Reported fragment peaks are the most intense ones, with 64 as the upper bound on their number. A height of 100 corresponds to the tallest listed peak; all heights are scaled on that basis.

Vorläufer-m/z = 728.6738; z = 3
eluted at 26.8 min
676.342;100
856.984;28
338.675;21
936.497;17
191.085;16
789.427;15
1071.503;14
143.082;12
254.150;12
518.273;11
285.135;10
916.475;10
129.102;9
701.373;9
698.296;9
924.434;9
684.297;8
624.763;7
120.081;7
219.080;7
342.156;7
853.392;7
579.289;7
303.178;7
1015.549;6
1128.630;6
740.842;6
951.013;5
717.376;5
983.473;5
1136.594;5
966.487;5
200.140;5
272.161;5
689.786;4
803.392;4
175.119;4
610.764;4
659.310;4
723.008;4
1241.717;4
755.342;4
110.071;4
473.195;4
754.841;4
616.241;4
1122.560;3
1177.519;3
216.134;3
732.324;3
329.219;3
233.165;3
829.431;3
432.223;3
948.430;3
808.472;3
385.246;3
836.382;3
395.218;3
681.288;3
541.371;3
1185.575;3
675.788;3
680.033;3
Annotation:
y(1)	175.119
y(2)	303.178
y(3)	432.223
y(4)	579.289
y(5)	676.342
y(5)^2+	338.675
y(6)	789.427
y(6)^2+	395.218
y(7)	936.497
y(9)	1122.560
y(12)^2+	740.842
y(16)^2+	983.473
b(2)	219.080
b(11)^2+	624.763
b(12)^2+	698.296
b(13)^2+	754.841
y(5)-NH3	659.310
y(12)-NH3^2+	732.324
b(12)-NH3^2+	689.786
a(2)	191.085
imm. F	120.081
b(13)^2+ isotope	755.342
Peptide: SMNDKKDENGEFLPFEQR (0.99)
Mods: none | Formula: C93H142N26O33S | Precursor mass error: +1.9 ppm | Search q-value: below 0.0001 | Taxon: Cellulophaga lytica | Measured neutral mass: 2183.000 Da | Residues the ladder does not order: S1-M2, N3-K6, D7-N9, G10-E11
Probable second peptide in the scan: FHGMPPAIVVGIHQQAQQAR (3+), giving b(2) 285.135, b(3) 342.156, b(4) 473.195, y(6) 701.373, y(7) 829.431, y(8) 966.487, y(10) 1136.594

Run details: The study's record names Cellulophaga lytica and Pseudosulfitobacter pseudonitzschiae. Experimental condition: material: cells from agar colonies; medium: RMAR agar (1.2% agar). Digestion enzyme: trypsin. Fragmentation was carried out by HCD, with Orbitrap Exploris 480 as the instrument.